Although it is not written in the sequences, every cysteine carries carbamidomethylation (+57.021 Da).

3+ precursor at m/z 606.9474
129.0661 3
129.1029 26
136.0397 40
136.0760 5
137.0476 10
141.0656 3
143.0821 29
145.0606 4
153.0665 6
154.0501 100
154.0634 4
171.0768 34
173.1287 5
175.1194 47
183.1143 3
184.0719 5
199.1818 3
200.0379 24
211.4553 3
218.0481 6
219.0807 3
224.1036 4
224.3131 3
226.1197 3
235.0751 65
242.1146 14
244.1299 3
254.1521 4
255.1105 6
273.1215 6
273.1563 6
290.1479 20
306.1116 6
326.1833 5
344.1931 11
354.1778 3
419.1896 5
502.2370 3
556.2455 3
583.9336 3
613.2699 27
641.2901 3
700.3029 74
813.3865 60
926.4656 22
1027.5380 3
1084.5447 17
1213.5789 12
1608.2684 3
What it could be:
* SM[+15.9949]AGSGVEGTIISGHEDR	0.99
Modified residues: oxidation on M2; Formula: C72H119N23O30S; Intensity explained: 57%; From protein: PRO11 (pro11, A0A8S8ZGG8); Position in protein: 733-750; Protein's organism: Sordaria macrospora; Observed mass: 1817.820 Da
Fragment assignments: 129.0661 is int AG, 145.0606 is int GS, 171.0768 is b2-CH4SO+, 175.1194 is y1+, 219.0807 is int M[+15.9949]A, 226.1197 is int SGV-H2O, 235.0751 is b2+, 242.1146 is b3-CH4SO+, 244.1299 is int SGV, 273.1215 is y2-NH3+, 290.1479 is y2+, 306.1116 is b3+, 419.1896 is y3+, 556.2455 is y4+, 613.2699 is y5+, 700.3029 is y6+, 813.3865 is y7+, 926.4656 is y8+, 1084.5447 is y10+, 1213.5789 is y11+

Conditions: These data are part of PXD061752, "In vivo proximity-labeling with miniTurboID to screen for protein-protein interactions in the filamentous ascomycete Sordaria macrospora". Sample organism: Sordaria macrospora. Mycelium grown 3 days in BMM, biotin pulse; lysis, Strep-Tactin affinity capture of biotinylated proteins, SDS-PAGE, in-gel trypsin digestion, C18 StageTips; nanoLC C18 on Q Exactive HF, data-dependent top10 HCD; MaxQuant LFQ. Experimental condition: material: mycelium, biotin affinity-enriched proteins; medium: Biomalt maize medium. Peptides were produced with trypsin as the protease. Data were collected on Q Exactive HF. Fragments with a clear isotope pattern were recalculated as singly charged ions.